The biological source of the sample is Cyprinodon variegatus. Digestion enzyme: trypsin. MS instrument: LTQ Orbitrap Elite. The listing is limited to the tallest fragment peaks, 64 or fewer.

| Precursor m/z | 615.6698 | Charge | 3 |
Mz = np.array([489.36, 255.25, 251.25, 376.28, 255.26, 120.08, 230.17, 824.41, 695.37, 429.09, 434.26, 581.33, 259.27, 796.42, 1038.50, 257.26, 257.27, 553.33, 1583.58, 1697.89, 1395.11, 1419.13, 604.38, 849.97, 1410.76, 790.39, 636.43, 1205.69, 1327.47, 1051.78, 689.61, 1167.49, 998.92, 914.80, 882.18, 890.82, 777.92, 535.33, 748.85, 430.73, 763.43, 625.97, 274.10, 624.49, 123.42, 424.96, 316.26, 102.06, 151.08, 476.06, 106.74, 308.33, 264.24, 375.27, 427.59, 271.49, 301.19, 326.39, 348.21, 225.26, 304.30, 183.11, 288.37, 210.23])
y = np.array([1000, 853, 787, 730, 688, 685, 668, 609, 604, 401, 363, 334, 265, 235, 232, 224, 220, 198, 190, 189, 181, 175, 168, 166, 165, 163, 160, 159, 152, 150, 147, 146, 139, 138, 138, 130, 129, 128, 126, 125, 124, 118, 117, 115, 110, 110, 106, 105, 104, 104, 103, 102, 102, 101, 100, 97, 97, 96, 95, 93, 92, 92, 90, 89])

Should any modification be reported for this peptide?
Yes, it carries a TMT 6/10/11-plex tag on the N-terminus and a TMT 6/10/11-plex tag on K12.

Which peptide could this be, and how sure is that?
(tmt)-FGFNEVDNGFLK(tmt)
Posterior probability: 99%

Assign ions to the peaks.
102.06 (immonium E), 120.08 (immonium F), 230.17 (tag ion), 376.28 (y1), 434.26 (b2), 489.36 (y2), 553.33 (a3), 581.33 (b3), 636.43 (y3), 695.37 (b4), 796.42 (a5), 824.41 (b5), 1038.50 (b7)

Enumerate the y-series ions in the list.
y1, y2 and y3.

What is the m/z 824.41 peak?
The ion b5 gives the peak at m/z 824.41; it corresponds to the first 5 residues (FGFNE), charge 1+.

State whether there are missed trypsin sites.
None were missed.

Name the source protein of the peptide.
Acyl-coenzyme A oxidase (A0A3Q2D1G6), residues 230 to 241; number of other genes with the same peptide: 1.